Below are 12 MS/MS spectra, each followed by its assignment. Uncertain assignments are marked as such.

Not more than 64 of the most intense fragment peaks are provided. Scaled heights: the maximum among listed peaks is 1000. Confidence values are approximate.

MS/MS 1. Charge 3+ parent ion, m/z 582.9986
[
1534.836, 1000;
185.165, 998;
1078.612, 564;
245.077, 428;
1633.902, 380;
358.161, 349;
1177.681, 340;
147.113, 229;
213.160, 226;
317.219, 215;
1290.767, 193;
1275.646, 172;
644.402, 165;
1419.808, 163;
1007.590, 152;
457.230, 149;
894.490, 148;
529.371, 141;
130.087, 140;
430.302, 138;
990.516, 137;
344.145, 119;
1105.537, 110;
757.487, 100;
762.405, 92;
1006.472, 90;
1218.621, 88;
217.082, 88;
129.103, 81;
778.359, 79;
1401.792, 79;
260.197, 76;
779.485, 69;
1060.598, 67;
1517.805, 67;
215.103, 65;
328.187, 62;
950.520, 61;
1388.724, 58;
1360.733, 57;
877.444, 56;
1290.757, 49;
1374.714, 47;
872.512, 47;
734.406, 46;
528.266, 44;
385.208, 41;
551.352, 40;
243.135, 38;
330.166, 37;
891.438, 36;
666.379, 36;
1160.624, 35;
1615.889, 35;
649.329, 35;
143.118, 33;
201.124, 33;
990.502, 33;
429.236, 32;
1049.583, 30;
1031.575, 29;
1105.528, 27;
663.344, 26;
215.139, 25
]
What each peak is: 147.113 -> y1, 260.197 -> y2, 317.219 -> y3, 430.302 -> y4, 529.371 -> y5, 644.402 -> y6, 757.487 -> y7, 894.490 -> y8, 1078.612 -> y10, 1177.681 -> y11, 1290.767 -> y12, 1419.808 -> y13, 1534.836 -> y14, 1633.902 -> y15, 213.160 -> b2, 328.187 -> b3, 457.230 -> b4, 990.516 -> b9, 1218.621 -> b11, 129.103 -> y1-H2O, 130.087 -> y1-NH3, 1060.598 -> y10-H2O, 1401.792 -> y13-H2O, 1517.805 -> y14-NH3, 1615.889 -> y15-H2O, 185.165 -> a2, 429.236 -> a4, 215.103 -> internal VD, 215.139 -> internal EL-CO, 217.082 -> internal DE-CO, 243.135 -> internal EL, 245.077 -> internal DE, 344.145 -> internal VDE, 358.161 -> internal DEL, 385.208 -> internal DVLG
Shortlist:
#1 LVDELVALDIDVLGIK and a sodium ion in place of a proton (+21.982 Da), position not fixed by the fragments (0.90)

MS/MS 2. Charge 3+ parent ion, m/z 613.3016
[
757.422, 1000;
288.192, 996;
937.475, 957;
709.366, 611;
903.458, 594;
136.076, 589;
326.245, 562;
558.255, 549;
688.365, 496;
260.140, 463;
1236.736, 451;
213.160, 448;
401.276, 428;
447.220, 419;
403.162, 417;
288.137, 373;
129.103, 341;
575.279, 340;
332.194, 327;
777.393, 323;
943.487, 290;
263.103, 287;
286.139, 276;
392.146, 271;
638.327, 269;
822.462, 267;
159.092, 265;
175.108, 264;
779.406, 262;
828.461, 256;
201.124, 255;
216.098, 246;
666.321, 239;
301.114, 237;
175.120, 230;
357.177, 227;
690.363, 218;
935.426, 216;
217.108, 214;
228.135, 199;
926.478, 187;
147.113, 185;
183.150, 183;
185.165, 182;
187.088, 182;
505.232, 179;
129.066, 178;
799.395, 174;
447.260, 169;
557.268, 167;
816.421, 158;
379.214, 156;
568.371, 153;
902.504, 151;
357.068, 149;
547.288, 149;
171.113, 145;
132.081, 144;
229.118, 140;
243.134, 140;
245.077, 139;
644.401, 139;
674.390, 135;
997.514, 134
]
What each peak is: 147.113 -> y1, 332.194 -> y3, 447.220 -> y4, 575.279 -> y5, 688.365 -> y6, 816.421 -> y7, 903.458 -> y8, 263.103 -> b2, 392.146 -> b3, 505.232 -> b4, 129.103 -> y1-H2O, 558.255 -> y5-NH3, 799.395 -> y7-NH3, 301.114 -> internal QN[+0.9840]G, 357.177 -> internal IQN[+0.9840]
Shortlist:
#1 FDELESTISQIQN[+0.9840]GQK (0.98)
Modifications: deamidation on N13; Precursor mass error: +4.8 ppm

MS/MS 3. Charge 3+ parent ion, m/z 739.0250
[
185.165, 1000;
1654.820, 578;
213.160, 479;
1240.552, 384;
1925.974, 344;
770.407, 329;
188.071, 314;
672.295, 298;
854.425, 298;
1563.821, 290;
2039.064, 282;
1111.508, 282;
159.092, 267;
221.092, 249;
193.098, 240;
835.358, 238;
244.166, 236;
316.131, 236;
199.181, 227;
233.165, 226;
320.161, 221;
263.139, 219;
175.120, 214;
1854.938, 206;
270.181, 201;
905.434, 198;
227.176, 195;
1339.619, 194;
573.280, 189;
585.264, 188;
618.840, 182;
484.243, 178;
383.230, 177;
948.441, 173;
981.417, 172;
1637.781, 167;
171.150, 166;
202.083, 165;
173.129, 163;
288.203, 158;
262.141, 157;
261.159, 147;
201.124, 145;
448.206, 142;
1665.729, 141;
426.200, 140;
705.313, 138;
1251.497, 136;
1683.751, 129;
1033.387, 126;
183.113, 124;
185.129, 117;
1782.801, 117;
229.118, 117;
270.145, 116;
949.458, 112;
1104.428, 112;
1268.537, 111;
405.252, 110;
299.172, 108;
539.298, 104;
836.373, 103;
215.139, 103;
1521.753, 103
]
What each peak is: 262.141 -> y2, 448.206 -> y4, 585.264 -> y5, 672.295 -> y6, 835.358 -> y7, 948.441 -> y8, 1111.508 -> y9, 1240.552 -> y10, 1339.619 -> y11, 1683.751 -> y15, 213.160 -> b2, 270.181 -> b3, 1665.729 -> y15-H2O, 185.165 -> a2, 320.161 -> internal VGY
Shortlist:
#1 LVGYVS[+27.9949]AGTVEYLYSHADDK (0.50)
#2 LVGYVSAGT[+27.9949]VEYLYSHADDK (0.35)

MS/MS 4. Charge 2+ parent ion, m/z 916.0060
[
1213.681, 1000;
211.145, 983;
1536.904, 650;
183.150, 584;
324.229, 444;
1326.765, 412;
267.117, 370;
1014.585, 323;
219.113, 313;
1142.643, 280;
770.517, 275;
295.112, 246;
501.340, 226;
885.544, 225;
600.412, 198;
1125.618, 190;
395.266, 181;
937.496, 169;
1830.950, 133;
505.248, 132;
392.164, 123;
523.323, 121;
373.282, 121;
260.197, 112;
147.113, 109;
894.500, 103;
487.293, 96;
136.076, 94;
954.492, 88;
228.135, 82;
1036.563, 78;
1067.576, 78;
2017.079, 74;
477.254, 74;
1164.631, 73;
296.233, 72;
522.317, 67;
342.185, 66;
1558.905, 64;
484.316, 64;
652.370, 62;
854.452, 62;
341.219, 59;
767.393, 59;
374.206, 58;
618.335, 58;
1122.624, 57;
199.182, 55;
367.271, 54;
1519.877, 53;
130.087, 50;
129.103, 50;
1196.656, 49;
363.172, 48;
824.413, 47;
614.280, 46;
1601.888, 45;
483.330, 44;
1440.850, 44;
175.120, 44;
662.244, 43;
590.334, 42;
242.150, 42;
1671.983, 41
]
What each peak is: 147.113 -> y1, 260.197 -> y2, 373.282 -> y3, 501.340 -> y4, 600.412 -> y5, 770.517 -> y7, 885.544 -> y8, 1014.585 -> y9, 1142.643 -> y10, 1213.681 -> y11, 1326.765 -> y12, 1536.904 -> y14, 295.112 -> b2, 392.164 -> b3, 505.248 -> b4, 618.335 -> b5, 129.103 -> y1-H2O, 130.087 -> y1-NH3, 483.330 -> y4-H2O, 484.316 -> y4-NH3, 1125.618 -> y10-NH3, 1196.656 -> y11-NH3, 1519.877 -> y14-NH3, 267.117 -> a2, 477.254 -> a4, 590.334 -> a5, 183.150 -> internal PL-CO, 211.145 -> internal PL, 228.135 -> internal VQ, 242.150 -> internal QL, 324.229 -> internal PLI, 341.219 -> internal IVQ, 342.185 -> internal MPL, 395.266 -> internal PLIA, 523.323 -> internal PLIAQ, 652.370 -> internal PLIAQE, 136.076 -> imm Y
Shortlist:
#1 YMPLIAQEDGIVQLIK (0.99)
Modifications: none; Precursor mass error: +0.7 ppm

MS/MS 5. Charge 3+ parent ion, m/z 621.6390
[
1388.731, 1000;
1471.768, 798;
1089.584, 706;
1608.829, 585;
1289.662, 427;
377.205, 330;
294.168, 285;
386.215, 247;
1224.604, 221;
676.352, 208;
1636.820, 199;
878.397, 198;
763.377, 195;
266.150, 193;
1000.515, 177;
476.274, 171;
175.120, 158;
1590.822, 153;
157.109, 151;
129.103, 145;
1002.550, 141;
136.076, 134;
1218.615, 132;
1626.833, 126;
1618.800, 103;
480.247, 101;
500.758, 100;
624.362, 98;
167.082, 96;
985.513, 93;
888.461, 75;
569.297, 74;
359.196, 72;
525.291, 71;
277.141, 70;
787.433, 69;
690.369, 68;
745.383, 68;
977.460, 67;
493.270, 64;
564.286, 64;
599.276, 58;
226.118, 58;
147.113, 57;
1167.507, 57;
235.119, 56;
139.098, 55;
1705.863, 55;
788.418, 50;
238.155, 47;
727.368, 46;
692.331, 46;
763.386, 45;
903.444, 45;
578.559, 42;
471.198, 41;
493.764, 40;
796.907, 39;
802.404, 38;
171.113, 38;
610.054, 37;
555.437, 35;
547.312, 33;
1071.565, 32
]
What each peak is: 175.120 -> y1, 386.215 -> y4, 1002.550 -> y9, 1089.584 -> y10, 1218.615 -> y11, 1289.662 -> y12, 1388.731 -> y13, 294.168 -> b2, 157.109 -> y1-H2O, 525.291 -> y5-NH3, 624.362 -> y6-NH3, 493.270 -> y9-NH3++, 1071.565 -> y10-H2O, 1471.768 -> y14-H3PO4, 1608.829 -> y15-H3PO4, 277.141 -> b2-NH3, 377.205 -> b3-H3PO4, 476.274 -> b4-H3PO4, 547.312 -> b5-H3PO4, 676.352 -> b6-H3PO4, 763.386 -> b7-H3PO4, 471.198 -> b8-NH3++, 690.369 -> b12-H3PO4++, 1590.822 -> b15-H3PO4, 171.113 -> internal VA, 136.076 -> imm Y
Shortlist:
#1 RHT[+79.9663]VAESPTYVRPGGR (0.98)
Modifications: phosphorylation on T3; Precursor mass error: +0.2 ppm

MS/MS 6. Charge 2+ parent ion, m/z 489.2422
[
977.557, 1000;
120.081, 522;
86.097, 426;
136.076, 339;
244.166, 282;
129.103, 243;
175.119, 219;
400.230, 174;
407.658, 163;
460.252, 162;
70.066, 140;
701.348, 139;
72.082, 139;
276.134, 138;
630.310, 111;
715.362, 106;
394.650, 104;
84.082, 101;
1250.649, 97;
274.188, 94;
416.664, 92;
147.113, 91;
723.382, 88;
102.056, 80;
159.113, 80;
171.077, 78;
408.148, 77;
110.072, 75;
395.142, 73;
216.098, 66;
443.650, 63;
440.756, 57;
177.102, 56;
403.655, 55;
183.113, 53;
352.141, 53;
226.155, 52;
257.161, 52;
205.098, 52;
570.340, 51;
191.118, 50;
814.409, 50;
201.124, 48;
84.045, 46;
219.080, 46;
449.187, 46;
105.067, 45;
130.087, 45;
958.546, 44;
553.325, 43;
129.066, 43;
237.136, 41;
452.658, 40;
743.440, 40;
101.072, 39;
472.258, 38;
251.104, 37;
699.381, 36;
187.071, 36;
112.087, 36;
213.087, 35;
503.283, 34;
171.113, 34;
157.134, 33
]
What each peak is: 147.113 -> y1, 244.166 -> y2, 630.310 -> y6, 701.348 -> y7, 129.066 -> b2, 276.134 -> b3, 129.103 -> y1-H2O, 130.087 -> y1-NH3, 226.155 -> y2-H2O, 101.072 -> a2, 70.066 -> imm P, 72.082 -> imm V, 84.082 -> imm K-NH3, 120.081 -> imm F
Shortlist:
#1 AGFAGDDVPK isolated at M+1 (0.99)
Modifications: none

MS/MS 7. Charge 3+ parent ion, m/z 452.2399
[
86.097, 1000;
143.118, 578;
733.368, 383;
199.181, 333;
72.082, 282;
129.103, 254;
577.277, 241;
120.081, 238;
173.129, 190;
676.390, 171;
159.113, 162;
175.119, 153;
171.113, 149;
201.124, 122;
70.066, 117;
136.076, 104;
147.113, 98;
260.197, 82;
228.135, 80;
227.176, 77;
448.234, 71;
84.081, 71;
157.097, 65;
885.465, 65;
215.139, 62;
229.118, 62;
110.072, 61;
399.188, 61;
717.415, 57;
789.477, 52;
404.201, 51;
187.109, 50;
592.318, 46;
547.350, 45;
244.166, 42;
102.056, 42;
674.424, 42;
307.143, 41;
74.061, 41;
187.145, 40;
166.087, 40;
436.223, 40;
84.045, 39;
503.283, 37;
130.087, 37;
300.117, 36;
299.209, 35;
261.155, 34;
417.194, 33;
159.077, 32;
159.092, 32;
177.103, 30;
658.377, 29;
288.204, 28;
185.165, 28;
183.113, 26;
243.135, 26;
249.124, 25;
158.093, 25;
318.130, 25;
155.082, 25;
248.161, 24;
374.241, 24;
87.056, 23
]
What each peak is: none
Shortlist: unknown

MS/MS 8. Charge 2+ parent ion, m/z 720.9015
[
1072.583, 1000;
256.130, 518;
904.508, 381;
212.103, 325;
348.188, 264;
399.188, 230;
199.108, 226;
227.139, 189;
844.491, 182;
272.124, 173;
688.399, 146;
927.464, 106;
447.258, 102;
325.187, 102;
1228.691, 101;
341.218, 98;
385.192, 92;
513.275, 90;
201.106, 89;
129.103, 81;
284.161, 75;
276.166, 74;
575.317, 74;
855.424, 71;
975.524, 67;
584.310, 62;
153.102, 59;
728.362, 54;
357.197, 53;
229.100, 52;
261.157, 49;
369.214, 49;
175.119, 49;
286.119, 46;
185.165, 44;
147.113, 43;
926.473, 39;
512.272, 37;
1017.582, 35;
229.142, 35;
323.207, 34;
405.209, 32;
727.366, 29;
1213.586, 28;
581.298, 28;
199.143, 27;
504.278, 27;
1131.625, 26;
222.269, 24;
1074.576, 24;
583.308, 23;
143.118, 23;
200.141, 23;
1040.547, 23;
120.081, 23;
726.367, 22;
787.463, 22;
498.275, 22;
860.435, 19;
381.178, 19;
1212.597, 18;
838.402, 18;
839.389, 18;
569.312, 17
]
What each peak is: 175.119 -> y1, 276.166 -> y2, 405.209 -> y3, 504.278 -> y4, 575.317 -> y5, 688.399 -> y6, 787.463 -> y7, 844.491 -> y8, 975.524 -> y9, 1072.583 -> y10, 199.108 -> b2, 256.130 -> b3, 369.214 -> b4, 341.218 -> a4, 201.106 -> internal PM-CO, 229.100 -> internal PM, 325.187 -> internal GGIP, 385.192 -> internal PMGV, 498.275 -> internal PMGVI, 569.312 -> internal PMGVIA
Shortlist:
#1 [+27.9949]-LGGIPMGVIAVETR (0.90)
Modifications: formylation on the N-terminus; Precursor mass error: +5.4 ppm

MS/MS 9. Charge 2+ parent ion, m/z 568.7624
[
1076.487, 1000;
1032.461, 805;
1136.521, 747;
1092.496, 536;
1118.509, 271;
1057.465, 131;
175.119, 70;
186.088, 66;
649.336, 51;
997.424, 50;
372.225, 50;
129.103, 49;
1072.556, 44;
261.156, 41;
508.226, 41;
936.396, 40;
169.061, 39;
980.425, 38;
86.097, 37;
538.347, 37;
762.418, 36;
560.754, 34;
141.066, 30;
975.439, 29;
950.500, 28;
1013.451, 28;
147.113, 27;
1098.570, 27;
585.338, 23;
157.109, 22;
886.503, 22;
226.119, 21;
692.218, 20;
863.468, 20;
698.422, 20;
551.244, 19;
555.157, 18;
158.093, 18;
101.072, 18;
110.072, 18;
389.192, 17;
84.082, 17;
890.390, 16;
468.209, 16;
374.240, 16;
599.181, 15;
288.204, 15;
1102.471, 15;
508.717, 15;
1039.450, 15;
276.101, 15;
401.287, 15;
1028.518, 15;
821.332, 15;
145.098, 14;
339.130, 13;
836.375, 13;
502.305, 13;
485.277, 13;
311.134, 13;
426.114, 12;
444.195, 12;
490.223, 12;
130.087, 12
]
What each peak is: 175.119 -> y1, 288.204 -> y2, 401.287 -> y3, 538.347 -> y4, 836.375 -> y6, 599.181 -> b5, 157.109 -> y1-H2O, 158.093 -> y1-NH3, 145.098 -> a2, 1136.521 -> precursor, 86.097 -> imm L/I, 101.072 -> imm Q, 110.072 -> imm H
Shortlist:
#1 TAQMEHILR, carrying a calcium ion in place of two protons (+37.947 Da) at an undetermined site (0.40)

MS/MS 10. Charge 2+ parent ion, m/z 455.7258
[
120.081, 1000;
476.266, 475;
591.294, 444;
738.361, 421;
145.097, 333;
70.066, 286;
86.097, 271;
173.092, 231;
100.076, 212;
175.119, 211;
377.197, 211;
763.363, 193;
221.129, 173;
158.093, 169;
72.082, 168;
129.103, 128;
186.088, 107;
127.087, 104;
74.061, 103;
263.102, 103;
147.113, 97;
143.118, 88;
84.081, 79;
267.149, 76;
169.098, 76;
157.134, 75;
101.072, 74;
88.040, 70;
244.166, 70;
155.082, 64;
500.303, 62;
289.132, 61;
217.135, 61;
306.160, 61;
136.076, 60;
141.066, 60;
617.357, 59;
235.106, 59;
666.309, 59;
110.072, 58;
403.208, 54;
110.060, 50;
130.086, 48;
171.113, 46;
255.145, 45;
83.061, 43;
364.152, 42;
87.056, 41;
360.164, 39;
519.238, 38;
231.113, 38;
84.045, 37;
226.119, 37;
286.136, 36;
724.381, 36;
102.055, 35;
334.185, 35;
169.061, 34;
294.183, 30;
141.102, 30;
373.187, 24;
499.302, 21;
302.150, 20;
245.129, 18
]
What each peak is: 175.119 -> y1, 306.160 -> y2, 377.197 -> y3, 476.266 -> y4, 591.294 -> y5, 738.361 -> y6, 173.092 -> b2, 158.093 -> y1-NH3, 289.132 -> y2-NH3, 155.082 -> b2-H2O, 302.150 -> b3-H2O, 145.097 -> a2, 143.118 -> internal VA-CO, 171.113 -> internal VA, 235.106 -> internal FD-CO, 263.102 -> internal FD, 364.152 -> internal TFD, 72.082 -> imm V, 74.061 -> imm T, 88.040 -> imm D, 120.081 -> imm F
Shortlist:
#1 ATFDVAMR (0.99)
Modifications: none; Precursor mass error: -0.9 ppm

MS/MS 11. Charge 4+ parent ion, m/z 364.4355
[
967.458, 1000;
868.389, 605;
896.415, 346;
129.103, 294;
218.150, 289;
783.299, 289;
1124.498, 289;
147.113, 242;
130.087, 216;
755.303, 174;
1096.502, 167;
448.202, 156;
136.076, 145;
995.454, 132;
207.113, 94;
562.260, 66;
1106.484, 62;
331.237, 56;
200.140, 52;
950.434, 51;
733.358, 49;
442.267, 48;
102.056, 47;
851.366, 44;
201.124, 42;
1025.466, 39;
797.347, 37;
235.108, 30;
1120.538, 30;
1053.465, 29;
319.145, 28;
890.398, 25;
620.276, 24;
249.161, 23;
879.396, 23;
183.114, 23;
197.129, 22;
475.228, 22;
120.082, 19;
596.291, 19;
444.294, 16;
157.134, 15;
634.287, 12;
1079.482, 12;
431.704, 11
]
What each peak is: 147.113 -> y1, 218.150 -> y2, 331.237 -> y3, 235.108 -> b2, 783.299 -> b7, 995.454 -> b9, 1124.498 -> b10, 129.103 -> y1-H2O, 130.087 -> y1-NH3, 200.140 -> y2-H2O, 201.124 -> y2-NH3, 442.267 -> y4-H2O, 1106.484 -> b10-H2O, 207.113 -> a2, 755.303 -> a7, 967.458 -> a9, 1096.502 -> a10, 102.056 -> imm E, 136.076 -> imm Y
Shortlist:
#1 AYLDGPQIVELAK + a calcium ion in place of two protons (+37.947 Da) (site open) (0.90)

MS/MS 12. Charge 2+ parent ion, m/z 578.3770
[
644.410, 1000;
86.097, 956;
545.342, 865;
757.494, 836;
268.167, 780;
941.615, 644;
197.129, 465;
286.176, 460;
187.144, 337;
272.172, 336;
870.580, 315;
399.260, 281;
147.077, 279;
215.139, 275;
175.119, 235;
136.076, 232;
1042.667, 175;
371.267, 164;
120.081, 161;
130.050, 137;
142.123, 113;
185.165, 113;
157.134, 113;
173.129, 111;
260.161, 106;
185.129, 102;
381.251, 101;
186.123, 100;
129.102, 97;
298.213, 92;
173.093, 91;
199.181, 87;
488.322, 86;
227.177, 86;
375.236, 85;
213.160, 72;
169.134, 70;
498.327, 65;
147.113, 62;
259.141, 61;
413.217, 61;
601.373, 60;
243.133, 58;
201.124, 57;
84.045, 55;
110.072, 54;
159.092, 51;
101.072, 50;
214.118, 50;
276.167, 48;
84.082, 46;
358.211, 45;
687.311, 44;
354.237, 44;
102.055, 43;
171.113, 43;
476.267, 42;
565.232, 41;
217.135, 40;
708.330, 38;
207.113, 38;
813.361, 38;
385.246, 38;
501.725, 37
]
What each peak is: 545.342 -> y5, 757.494 -> y7, 870.580 -> y8, 173.093 -> b2, 286.176 -> b3, 399.260 -> b4, 498.327 -> b5, 268.167 -> b3-H2O, 381.251 -> b4-H2O, 371.267 -> a4, 157.134 -> internal AL-CO, 171.113 -> internal VA, 185.129 -> internal AL, 185.165 -> internal IV-CO, 199.181 -> internal LI-CO, 213.160 -> internal IV, 227.177 -> internal LI, 298.213 -> internal ALI, 86.097 -> imm L/I
Shortlist:
#1 TALIVLRLVAS (0.95)
Modifications: none; Precursor mass error: +0.7 ppm

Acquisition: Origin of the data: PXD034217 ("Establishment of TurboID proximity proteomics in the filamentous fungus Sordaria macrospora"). Sample species: Sordaria macrospora. The study establishes TurboID-based proximity labeling (BioID) in the filamentous fungus Sordaria macrospora, using the STRIPAK complex interactor SCI1 as bait. Four biological replicates of a deletion strain complemented with SCI1-TurboID and four of a control strain expressing free TurboID were biotin-boosted, and biotinylated proteins were affinity-enriched and quantified label-free. The protease here was trypsin. Acquisition instrument: Q Exactive HF. Charge deconvolution was applied to those fragments whose charge was readable.